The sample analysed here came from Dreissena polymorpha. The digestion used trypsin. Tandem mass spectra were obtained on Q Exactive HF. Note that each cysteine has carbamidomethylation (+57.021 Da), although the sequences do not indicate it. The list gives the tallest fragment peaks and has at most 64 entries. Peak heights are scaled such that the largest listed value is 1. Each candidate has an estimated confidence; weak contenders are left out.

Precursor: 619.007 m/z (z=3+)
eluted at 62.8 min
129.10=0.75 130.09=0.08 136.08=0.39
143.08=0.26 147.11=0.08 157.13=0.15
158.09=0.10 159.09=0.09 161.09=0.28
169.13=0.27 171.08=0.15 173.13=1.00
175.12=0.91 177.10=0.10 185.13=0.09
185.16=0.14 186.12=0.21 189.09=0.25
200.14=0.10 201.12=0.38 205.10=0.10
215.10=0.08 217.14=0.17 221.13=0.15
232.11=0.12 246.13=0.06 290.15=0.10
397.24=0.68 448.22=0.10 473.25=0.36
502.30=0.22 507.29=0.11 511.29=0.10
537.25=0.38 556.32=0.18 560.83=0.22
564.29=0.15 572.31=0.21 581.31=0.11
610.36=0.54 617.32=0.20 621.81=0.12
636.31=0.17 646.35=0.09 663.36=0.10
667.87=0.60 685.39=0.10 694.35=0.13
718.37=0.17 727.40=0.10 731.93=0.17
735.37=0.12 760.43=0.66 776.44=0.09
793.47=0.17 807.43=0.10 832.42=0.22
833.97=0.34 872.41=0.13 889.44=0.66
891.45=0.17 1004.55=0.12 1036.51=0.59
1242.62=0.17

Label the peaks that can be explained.
175.12 [y1]; 397.24 [y6++]; 760.43 [y13++]; 667.87 [y11++]; 610.36 [y10++]; 136.08 [immonium Y]; 833.97 [y14++]; 161.09 [a2]; 189.09 [b2]; 560.83 [y9++]; 502.30 [y8-H2O++]; 186.12 [int GK]; 556.32 [y14+++]; 793.47 [y6]; 731.93 [y12++]; 171.08 [b2-H2O]; 564.29 [y4-NH3]; 1004.55 [y8-NH3]; 735.37 [b7]; 507.29 [y13+++]; 581.31 [y4]; 511.29 [y8++]; 448.22 [int FGKD]; 663.36 [y5-NH3]; 158.09 [y1-NH3]; 177.10 [int FG-CO]; 205.10 [int FG]; 776.44 [y6-NH3]; 215.10 [int DV]

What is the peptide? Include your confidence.
STFGKDVVIDLVSYRR
Probability correct: 99%